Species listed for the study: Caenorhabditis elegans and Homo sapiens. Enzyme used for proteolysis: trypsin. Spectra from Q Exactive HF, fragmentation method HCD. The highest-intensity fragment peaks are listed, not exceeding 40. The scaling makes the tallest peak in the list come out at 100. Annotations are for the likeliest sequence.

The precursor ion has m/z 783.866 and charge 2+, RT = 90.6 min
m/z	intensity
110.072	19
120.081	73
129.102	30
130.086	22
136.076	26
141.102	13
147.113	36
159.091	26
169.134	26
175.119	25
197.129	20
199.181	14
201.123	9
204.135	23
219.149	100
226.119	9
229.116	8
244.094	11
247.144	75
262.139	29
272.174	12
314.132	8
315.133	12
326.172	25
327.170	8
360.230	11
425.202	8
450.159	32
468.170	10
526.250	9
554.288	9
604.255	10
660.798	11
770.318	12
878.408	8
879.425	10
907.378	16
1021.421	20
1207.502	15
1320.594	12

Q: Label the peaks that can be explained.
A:
ion	m/z
y1 +K	147.113
y2 +D	262.139
y3 +Y	425.202
y4 +T	526.250
y6 +DE	770.318
y7 +H	907.378
y8 +N	1021.421
y9 +W	1207.502
y9 2+	604.255
y10 +L	1320.594
y10 2+	660.798
b2 +FV	247.144
b3 +L	360.230
y1-H2O	129.102
y1-NH3	130.086
a2	219.149
immonium H	110.072
immonium F	120.081
immonium Y	136.076
immonium W	159.091

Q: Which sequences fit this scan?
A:
- FVLWNHDETYDK (99%)

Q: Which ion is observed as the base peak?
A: m/z 219.149: a2, the first 2 residues (FV), charge 1+, minus CO.

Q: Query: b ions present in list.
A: b2 and b3.

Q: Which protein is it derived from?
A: Metaxin-2 homolog (mtx-2, P34599, Caenorhabditis elegans), residues 132 to 143.